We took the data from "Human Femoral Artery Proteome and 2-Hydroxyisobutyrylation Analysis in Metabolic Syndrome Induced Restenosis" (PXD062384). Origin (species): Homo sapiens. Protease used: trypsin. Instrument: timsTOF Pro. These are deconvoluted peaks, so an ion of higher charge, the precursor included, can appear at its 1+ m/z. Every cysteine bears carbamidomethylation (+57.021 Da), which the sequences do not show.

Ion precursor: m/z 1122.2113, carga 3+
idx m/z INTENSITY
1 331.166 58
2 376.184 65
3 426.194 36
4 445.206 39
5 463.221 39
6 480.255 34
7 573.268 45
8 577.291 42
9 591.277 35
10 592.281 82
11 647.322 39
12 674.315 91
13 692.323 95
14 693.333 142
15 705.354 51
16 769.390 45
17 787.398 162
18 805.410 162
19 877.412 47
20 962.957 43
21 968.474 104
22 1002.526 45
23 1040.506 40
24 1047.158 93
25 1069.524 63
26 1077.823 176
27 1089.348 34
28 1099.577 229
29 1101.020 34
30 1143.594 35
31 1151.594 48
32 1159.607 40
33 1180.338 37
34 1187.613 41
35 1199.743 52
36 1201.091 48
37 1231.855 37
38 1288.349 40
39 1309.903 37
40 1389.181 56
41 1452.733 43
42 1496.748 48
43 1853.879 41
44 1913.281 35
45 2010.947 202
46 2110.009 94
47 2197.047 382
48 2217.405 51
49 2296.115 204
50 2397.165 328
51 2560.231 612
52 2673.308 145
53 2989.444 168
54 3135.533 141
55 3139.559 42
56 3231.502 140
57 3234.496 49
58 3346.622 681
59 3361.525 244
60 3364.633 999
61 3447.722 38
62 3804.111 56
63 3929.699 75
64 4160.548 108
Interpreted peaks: 705.354 (y6) | 1002.526 (y9 +PVT) | 1099.577 (y10 +P) | 877.412 (y16^2+) | 2010.947 (y19 +SAV) | 2110.009 (y20 +V) | 2197.047 (y21 +S) | 2296.115 (y22 +V) | 2397.165 (y23 +T) | 2560.231 (y24 +Y) | 2673.308 (y25 +L) | 2989.444 (y28 +SQT) | 376.184 (b3 +DLF) | 463.221 (b4 +S) | 591.277 (b5 +Q) | 692.323 (b6 +T) | 805.410 (b7 +L) | 968.474 (b8 +Y) | 1069.524 (b9 +T) | 445.206 (b4-18) | 573.268 (b5-18) | 674.315 (b6-18) | 787.398 (b7-18) | 3364.633 (precursor)
Top hit: DLFSQTLYTVSVSAVHDEGESPPVTAQETTR
Confidence: 90%
Also possible: none found
Mods: none; Formula: C145H226N38O54; Matched intensity: 58%; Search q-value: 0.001; Protein: Collagen alpha-1(XII) chain (COL12A1, Q99715); Taxon: Homo sapiens; Neutral mass: 3363.612 Da; Order taken from the database: D1-F3, S13-V15, H16-S21, P23-T25, A26-R31